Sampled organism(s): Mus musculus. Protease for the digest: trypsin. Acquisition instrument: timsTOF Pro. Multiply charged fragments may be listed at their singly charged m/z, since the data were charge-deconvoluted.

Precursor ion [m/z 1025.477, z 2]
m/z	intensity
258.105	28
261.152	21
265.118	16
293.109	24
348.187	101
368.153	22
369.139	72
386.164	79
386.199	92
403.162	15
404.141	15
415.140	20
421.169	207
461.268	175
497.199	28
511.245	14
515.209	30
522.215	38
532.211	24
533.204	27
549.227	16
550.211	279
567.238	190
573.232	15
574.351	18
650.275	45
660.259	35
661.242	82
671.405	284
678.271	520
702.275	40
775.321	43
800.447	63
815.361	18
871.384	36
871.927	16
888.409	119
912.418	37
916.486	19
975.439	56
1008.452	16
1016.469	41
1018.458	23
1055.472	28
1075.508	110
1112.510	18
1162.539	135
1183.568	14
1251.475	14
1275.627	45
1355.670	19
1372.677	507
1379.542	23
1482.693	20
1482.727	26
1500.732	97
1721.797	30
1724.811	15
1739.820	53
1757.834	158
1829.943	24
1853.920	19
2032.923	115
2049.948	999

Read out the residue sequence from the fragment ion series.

The precursor ion at m/z 1025.477 carries charge 2+, so its neutral mass is 2048.939 Da.

y ions read from the C-terminal end; the starting point is water plus a proton (19.018):
y2 261.152: +242.134 = maybe E + L/I, or K + N; order not shown
y3 348.187: +87.035 = S
y4 461.268: +113.081 = L/I
y5 574.351: +113.083 = L/I
y6 671.405: +97.054 = P
y7 800.447: +129.042 = E
y9 1075.508: +275.061 = maybe C(+57.02) + D; order not shown
y10 1162.539: +87.031 = S
y11 1275.627: +113.088 = L/I
y12 1372.677: +97.050 = P
y13 1500.732: +128.055 = Q
y15 1757.834: +257.102 = maybe A + W, or C(+57.02) + P, or E + Q; order not shown
Delta (MH+ - last y): 292.11 = maybe E + Y; order not shown

The b series is read from the N-terminus and starts from a proton (1.007):
b2 293.109: +292.102 = maybe E + Y; order not shown
b3 421.169: +128.060 = Q
b4 550.211: +129.042 = E
b5 678.271: +128.060 = Q
b6 775.321: +97.050 = P
b7 888.409: +113.088 = L/I
b8 975.439: +87.030 = S
b? 1379.542: +404.103 = a gap of unknown composition

That gives [gap 292.102]QEQPLS[gap 275.061]EPLLS[gap 242.134]; these steps do not settle the rest. Any L could be I.

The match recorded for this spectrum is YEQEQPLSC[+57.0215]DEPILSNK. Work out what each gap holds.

- YE: calculated 292.106, observed 292.102
- C[+57.0215]D: calculated 275.058, observed 275.061
- NK: calculated 242.138, observed 242.134
Peptide mass: 2048.936 Da (calculated).

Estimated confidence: 0.99
Ions assigned:
mz,ion
261.15,y2
265.12,a2
293.11,b2
348.19,y3
368.15,int. QEQ-H2O
386.16,int. QEQ
403.16,b3-H2O
404.14,b3-NH3
421.17,b3
461.27,y4
515.21,int. EQEQ
522.22,a4
532.21,b4-H2O
550.21,b4
573.23,int. PLSC[+57.0215]D
574.35,y5
650.28,a5
660.26,b5-H2O
661.24,b5-NH3
671.41,y6
678.27,b5
702.28,int. PLSC[+57.0215]DE
775.32,b6
800.45,y7
871.38,b7-NH3
888.41,b7
975.44,b8
1016.47,precursor-H2O^2
1075.51,y9
1162.54,y10
1275.63,y11
1372.68,y12
1379.54,b11
1482.73,y13-H2O
1500.73,y13
1739.82,y15-H2O
1757.83,y15
2049.95,precursor